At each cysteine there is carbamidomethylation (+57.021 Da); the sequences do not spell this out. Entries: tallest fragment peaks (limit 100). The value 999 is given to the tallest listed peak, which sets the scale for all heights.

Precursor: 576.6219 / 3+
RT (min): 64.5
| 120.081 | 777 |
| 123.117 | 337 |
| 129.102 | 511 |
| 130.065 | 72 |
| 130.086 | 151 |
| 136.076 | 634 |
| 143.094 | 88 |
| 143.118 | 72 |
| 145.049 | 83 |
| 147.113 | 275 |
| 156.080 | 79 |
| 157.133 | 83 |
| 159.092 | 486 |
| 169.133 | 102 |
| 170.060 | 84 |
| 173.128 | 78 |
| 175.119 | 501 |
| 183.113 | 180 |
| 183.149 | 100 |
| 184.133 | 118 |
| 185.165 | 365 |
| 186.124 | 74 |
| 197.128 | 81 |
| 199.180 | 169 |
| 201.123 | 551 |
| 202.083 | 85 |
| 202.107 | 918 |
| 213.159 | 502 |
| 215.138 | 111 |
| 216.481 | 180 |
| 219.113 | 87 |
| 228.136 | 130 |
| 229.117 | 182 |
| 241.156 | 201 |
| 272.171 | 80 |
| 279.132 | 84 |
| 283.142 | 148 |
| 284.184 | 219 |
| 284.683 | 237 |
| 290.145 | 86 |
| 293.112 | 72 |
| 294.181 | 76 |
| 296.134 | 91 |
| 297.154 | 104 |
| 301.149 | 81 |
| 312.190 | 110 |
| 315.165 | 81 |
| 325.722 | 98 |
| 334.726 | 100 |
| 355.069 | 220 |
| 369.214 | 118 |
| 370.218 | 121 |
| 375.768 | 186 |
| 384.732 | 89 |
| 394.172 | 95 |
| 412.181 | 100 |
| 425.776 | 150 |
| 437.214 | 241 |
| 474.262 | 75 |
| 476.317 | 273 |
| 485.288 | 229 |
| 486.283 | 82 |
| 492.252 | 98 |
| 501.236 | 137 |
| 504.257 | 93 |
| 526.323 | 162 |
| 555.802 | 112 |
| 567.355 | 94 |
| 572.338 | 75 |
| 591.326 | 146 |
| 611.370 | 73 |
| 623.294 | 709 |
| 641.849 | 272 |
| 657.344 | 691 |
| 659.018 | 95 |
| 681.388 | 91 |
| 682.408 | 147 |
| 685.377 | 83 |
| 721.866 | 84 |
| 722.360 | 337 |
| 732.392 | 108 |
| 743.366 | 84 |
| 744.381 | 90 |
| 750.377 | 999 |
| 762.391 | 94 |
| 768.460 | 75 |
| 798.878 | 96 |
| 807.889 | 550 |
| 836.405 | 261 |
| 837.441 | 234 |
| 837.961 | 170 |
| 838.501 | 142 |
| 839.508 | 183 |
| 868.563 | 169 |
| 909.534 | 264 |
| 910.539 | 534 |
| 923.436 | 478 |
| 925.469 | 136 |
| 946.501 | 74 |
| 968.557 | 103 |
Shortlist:
* LDGCTAFALVYEGRR, probability 0.99
Chemical formula: C75H118N22O23S; Theoretical neutral mass: 1726.8461 Da; Precursor error: -1.3 ppm; Share of listed intensity explained: 25%; Bonds covered: 7 of 14; Protein match: Bifunctional 3'-phosphoadenosine 5'-phosphosulfate synthase 1 (Papss1, Q60967); Taxon: Mus musculus; Neutral mass: 1726.844 Da; Order not shown by the fragments: F7-R14
Fragment annotation: 175.119 -> y1, 555.802 -> y9^2, 591.326 -> y10^2, 641.849 -> y11^2, 721.866 -> y12^2, 750.377 -> y13^2, 807.889 -> y14^2, 229.117 -> b2, 762.391 -> y6-NH3, 946.501 -> y8-NH3, 798.878 -> y14-H2O^2, 201.123 -> a2, 120.081 -> imm(F), 136.076 -> imm(Y)

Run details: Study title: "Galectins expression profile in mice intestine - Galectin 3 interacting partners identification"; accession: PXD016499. Sample: Mus musculus. Sample details: strain: C57BL/6; material: jejunum enterocytes. The proteins had been digested by trypsin. Fragmentation by HCD.